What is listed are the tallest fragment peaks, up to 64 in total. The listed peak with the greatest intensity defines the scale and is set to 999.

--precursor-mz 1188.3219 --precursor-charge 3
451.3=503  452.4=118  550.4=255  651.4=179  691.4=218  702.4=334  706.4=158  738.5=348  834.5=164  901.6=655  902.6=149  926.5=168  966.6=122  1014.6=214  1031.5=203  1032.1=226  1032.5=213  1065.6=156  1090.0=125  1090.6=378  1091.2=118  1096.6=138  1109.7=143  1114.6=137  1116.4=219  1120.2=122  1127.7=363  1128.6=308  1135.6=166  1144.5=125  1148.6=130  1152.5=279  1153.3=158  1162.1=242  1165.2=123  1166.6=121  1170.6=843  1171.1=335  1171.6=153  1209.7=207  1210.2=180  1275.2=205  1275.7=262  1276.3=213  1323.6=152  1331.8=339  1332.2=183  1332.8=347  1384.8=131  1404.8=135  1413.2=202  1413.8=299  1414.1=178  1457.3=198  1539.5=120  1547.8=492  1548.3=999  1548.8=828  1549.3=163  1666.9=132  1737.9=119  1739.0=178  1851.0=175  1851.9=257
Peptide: (tmtpro)-SEAVGM(ox)SNQTDLLALGTAVGSILLYSTVK(tmtpro) (confidence 99%)
Monoisotopic mass: 3561.9461 Da
Share of listed intensity explained: 46%
Cleavages seen: 15 of 28
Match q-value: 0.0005
Source protein: WD repeat-containing protein 43 (WDR43, Q15061)
Residues: 85-113
Species: Homo sapiens
Stretches of unproven order: S1-V4, G5-N8, T10-L13, G16-V19, G20-S21
Ions assigned:
451.3	y1
452.4	y1 13C
550.4	y2
651.4	y3
691.4	b4
738.5	y4
901.6	y5
902.6	y5 13C
926.5	b15^2
1014.6	y6
1031.5	b18-H2O^2
1090.0	b19^2
1096.6	b8
1109.7	y7-H2O or b20-H2O^2
1127.7	y7
1128.6	y7 13C
1153.3	b21-H2O^2
1162.1	b21^2
1170.6	y20^2
1209.7	b22-H2O^2
1275.2	b23^2
1331.8	b24^2
1384.8	y10
1413.2	b25^2
1547.8	b28-H2O^2
1666.9	b13
1737.9	b14
1851.0	b15

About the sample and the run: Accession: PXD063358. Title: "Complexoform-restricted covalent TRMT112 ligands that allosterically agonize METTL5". This sample is of Homo sapiens origin. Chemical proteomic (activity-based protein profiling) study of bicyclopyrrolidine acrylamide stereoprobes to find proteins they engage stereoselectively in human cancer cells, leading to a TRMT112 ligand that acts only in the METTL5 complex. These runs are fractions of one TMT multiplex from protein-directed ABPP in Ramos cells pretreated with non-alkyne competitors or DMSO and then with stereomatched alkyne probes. Ramos cells treated with competitors (50 µM, 3 h) then alkyne probes (10 µM, 1 h); lysate click-conjugated to biotin-azide, streptavidin-enriched, on-bead trypsin digest, TMT labelled, fractionated; C18 nanoLC, Orbitrap MS3-based TMT quantification. Experimental condition: strain: Ramos; material: cells; extract: streptavidin enrichment of probe-labelled proteins (protein-directed ABPP); method: TMT multiplex, MS3, Orbitrap; multiplexed conditions: DMSO or competitors FWG-1A, FWG-1B, FWG-2A, FWG-2B (50 µM, 3 h) followed by alkyne probes FWG-3A, FWG-3B, FWG-4A, FWG-4B (10 µM, 1 h); fraction: 01. Protease for the digest: trypsin. The spectra were recorded with CID fragmentation. Expect fragment mass errors of up to 0.5 m/z.